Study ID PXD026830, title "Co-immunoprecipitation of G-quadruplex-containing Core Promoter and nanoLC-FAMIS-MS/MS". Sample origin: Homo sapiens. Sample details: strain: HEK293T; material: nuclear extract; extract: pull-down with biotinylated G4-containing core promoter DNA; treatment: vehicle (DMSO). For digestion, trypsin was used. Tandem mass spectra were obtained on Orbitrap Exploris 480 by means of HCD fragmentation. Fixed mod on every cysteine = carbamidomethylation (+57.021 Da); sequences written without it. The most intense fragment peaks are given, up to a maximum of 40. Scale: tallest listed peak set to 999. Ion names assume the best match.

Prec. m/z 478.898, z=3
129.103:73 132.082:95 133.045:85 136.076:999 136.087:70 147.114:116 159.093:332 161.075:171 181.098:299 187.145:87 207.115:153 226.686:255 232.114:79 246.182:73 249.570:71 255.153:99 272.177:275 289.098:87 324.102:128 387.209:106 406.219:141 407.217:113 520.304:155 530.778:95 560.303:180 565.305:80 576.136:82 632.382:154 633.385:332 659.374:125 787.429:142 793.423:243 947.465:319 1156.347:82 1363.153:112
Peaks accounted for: y1-H2O (129.103), Imm-C(cam) (133.045), y1 (147.114), Imm-W (159.093), a2 (161.075), y8++ (530.778), y4 (560.303), y5 (659.374), y6 (787.429), y7 (947.465)
Likeliest peptide: GMWICQVCRPK (confidence 0.99)
Elemental formula: C61H99N19O15S3; Explained intensity: 27%; Protein's organism: Homo sapiens; Precursor neutral mass: 1433.672 Da; Residues whose order the peaks leave open: G1-W3, C8-P10